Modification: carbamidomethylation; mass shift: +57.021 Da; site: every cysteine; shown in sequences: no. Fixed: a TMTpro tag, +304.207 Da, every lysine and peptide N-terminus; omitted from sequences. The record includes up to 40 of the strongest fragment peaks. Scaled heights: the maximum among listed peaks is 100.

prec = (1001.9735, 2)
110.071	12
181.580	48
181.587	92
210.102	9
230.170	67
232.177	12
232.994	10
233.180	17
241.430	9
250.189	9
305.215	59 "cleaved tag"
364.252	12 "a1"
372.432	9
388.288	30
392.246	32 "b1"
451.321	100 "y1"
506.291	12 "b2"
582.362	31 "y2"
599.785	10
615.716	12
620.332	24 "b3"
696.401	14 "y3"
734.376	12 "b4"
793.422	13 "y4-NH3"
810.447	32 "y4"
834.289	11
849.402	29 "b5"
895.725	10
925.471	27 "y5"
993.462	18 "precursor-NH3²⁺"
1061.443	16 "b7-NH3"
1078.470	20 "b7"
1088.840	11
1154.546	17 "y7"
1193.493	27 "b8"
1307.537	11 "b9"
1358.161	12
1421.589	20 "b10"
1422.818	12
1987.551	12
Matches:
  SNNNDNDDNNMK - very high, 99%
PTMs: only the fixed ones
Calculated monoisotopic mass: 2001.9307 Da
Precursor mass error: +0.9 ppm
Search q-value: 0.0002
Residues the ladder does not order: N6-D7

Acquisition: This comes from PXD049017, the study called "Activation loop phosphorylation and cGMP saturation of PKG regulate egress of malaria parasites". The sample originates from Plasmodium falciparum 3D7. Sample details: strain: 3D7; material: schizonts; treatment: compound 2 for 2 h then washout for 15 min; extract: phosphopeptides (SMOAC TiO2 and Fe-NTA), high pH reversed-phase fraction; tmt mix: PKG-GFP control, pkg T695A and pkg T695E lines (rapamycin treated), 3 biological x 2 technical replicates; fraction: 4. For digestion, trypsin was used. Fragment spectra were generated by HCD and measured on Orbitrap Eclipse.